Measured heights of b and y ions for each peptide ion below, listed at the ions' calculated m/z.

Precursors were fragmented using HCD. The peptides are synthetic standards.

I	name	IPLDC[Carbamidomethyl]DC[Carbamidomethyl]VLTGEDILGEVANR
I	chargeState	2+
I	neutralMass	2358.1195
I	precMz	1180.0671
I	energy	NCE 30
peak,mz,Intensity (%),assignment
1,175.119,19,y1+
2,211.144,21,b2+
3,289.162,15,y2+
4,360.199,32,y3+
5,459.267,21,y4+
6,588.310,19,y5+
7,645.331,66,y6+
8,758.416,35,y7+
9,871.500,19,y8+
10,986.527,23,y9+
11,1115.569,17,y10+
12,1172.591,91,y11+
13,1273.638,100,y12+
14,1386.722,77,y13+
15,1485.791,19,y14+
16,1645.821,17,y15+
17,1760.848,22,y16+
18,1771.824,15,b16+

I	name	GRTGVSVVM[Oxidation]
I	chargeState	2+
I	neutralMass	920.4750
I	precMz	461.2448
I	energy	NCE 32
peak,mz,Intensity (%),assignment
1,166.053,100,y1+
2,214.130,1,b2+
3,265.122,33,y2+
4,329.188,1,b7++
5,364.190,1,y3+
6,372.199,1,b4+
7,471.267,4,b5+
8,558.299,19,b6+
9,657.368,59,b7+
10,708.360,2,y7+
11,756.436,43,b8+

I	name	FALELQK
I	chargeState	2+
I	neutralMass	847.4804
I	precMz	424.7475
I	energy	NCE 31
peak,mz,Intensity (%),assignment
1,147.113,21,y1+
2,219.113,41,b2+
3,275.171,16,y2+
4,315.695,6,y5++
5,332.197,4,b3+
6,388.255,32,y3+
7,517.298,28,y4+
8,630.382,100,y5+
9,701.419,77,y6+

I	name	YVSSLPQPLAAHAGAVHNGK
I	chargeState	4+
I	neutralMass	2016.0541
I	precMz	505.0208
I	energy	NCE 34
peak,mz,Intensity (%),assignment
1,147.113,4,y1+
2,204.134,5,y2+
3,263.139,28,b2+
4,318.177,16,y3+
5,350.171,6,b3+
6,414.895,8,y13+++
7,445.733,12,y9++
8,455.236,13,y4+
9,481.252,5,y10++
10,489.932,6,y15+++
11,516.770,16,y11++
12,550.287,13,b5+
13,554.305,7,y5+
14,573.312,14,y12++
15,621.839,100,y13++
16,625.342,2,y6+
17,668.356,4,b13++
18,682.363,21,y7+
19,734.394,12,y15++
20,753.400,27,y8+
21,890.459,19,y9+
22,961.496,8,y10+
23,1032.533,8,y11+
24,1145.617,2,y12+
25,1242.670,6,y13+

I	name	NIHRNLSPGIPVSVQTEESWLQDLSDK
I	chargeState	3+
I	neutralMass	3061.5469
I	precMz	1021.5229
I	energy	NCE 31
peak,mz,Intensity (%),assignment
1,147.113,5,y1+
2,228.134,5,b2+
3,262.140,8,y2+
4,349.172,20,y3+
5,374.714,2,b6++
6,409.716,1,y7++
7,418.230,13,b7++
8,462.256,15,y4+
9,466.757,2,b8++
10,495.267,49,b9++
11,521.294,5,b4+
12,551.809,40,b10++
13,577.283,18,y5+
14,600.336,17,b11++
15,635.337,2,b5+
16,649.870,9,b12++
17,693.386,7,b13++
18,705.341,21,y6+
19,748.421,10,b6+
20,806.950,5,b15++
21,818.425,30,y7+
22,835.453,33,b7+
23,857.473,2,b16++
24,980.979,8,y17++
25,986.516,4,b18++
26,989.528,24,b9+
27,1004.505,14,y8+
28,1030.032,2,b19++
29,1091.537,19,y9+
30,1102.612,100,b10+
31,1114.558,3,y20++
32,1220.579,13,y10+
33,1298.733,10,b12+
34,1349.622,15,y11+
35,1385.765,4,b13+
36,1450.670,22,y12+
37,1484.833,5,b14+
38,1578.728,10,y13+
39,1677.797,4,y14+
40,1764.829,7,y15+
41,1960.950,5,y17+

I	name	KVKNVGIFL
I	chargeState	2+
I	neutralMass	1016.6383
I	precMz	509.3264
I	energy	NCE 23
peak,mz,Intensity (%),assignment
1,132.102,10,y1+
2,228.171,7,b2+
3,279.170,100,y2+
4,313.703,1,b6++
5,370.245,11,b7++
6,392.254,1,y3+
7,443.779,62,b8++
8,449.276,2,y4+
9,470.309,2,b4+
10,548.344,2,y5+
11,569.377,10,b5+
12,626.398,6,b6+
13,662.387,3,y6+
14,739.482,82,b7+
15,790.482,14,y7+
16,886.551,14,b8+
17,889.551,12,y8+

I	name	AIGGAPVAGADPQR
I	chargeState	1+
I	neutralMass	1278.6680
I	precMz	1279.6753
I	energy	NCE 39
peak,mz,Intensity (%),assignment
1,175.119,27,y1+
2,185.128,1,b2+
3,299.171,2,b4+
4,303.178,2,y2+
5,370.208,2,b5+
6,400.230,100,y3+
7,467.261,1,b6+
8,515.257,1,y4+
9,566.330,1,b7+
10,637.367,1,b8+
11,643.316,1,y6+
12,714.353,1,y7+
13,910.474,1,y9+